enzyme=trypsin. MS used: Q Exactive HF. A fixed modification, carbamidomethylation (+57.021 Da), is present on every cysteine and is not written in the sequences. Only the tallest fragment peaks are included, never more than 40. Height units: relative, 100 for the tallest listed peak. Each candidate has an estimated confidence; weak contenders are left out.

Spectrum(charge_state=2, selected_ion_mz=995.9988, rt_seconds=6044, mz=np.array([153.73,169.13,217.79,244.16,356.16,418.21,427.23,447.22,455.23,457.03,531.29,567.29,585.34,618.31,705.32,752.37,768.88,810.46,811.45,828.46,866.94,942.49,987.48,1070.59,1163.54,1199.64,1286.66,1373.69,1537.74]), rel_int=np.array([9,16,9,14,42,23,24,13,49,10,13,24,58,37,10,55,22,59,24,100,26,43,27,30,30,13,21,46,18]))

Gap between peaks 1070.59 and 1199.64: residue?
The peaks are 129.05 apart, matching glutamate (E) with residue mass 129.04.

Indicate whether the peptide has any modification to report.
Yes, the peptide is modified: cyclisation to pyroglutamate on the N-terminus.

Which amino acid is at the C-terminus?
R, arginine.

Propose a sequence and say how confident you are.
- [Gln->pyro-Glu]-QFPVYSSEKNPISINER (confidence 99%)

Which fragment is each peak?
418.21 y3+; 531.29 y4+; 828.46 y7+; 942.49 y8+; 1070.59 y9+; 1199.64 y10+; 1286.66 y11+; 768.88 y13++; 866.94 y15++; 356.16 b3+; 455.23 b4+; 705.32 b6+; 1163.54 b10+; 1373.69 b12+; 810.46 y7-H2O+; 811.45 y7-NH3+; 427.23 a4+; 987.48 prec-NH3++; 447.22 int PVYS

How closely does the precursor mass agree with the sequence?
From the calculated m/z, 995.9971, an error of +1.7 ppm follows.